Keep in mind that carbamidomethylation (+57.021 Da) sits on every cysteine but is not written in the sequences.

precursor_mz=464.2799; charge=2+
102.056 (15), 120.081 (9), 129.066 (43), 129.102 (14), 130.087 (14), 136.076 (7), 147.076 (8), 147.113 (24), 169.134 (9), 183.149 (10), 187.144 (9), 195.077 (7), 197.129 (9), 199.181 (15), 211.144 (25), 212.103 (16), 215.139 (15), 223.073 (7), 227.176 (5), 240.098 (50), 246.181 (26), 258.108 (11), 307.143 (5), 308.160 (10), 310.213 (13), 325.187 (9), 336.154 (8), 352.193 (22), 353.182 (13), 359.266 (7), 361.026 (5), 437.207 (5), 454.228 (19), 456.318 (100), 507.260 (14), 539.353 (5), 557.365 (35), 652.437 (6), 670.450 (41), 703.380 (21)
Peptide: EQLTPLVK (confidence 0.99)
Monoisotopic mass: 926.5437 Da; Bonds covered: 6 of 7; Precursor neutral mass: 926.545 Da
Identified fragments: 456.318 [y(4)] | 240.098 [b(2)-H2O] | 670.450 [y(6)] | 557.365 [y(5)] | 246.181 [y(2)] | 211.144 [int(PL)] | 147.113 [y(1)] | 454.228 [b(4)-H2O] | 215.139 [int(LT)] | 102.056 [a(1)] | 129.102 [y(1)-H2O] | 130.087 [y(1)-NH3] | 353.182 [b(3)-H2O] | 310.213 [int(PLV)] | 258.108 [b(2)] | 183.149 [int(PL-CO)] | 187.144 [int(LT-CO)] | 197.129 [int(LT-H2O)] | 359.266 [y(3)] | 652.437 [y(6)-H2O] | 539.353 [y(5)-H2O]

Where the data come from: The sample was sourced from Macaca mulatta. Experimental condition: material: cerebrospinal fluid. The peptides result from digestion with trypsin. MS instrument: Q Exactive | fragmentation: HCD.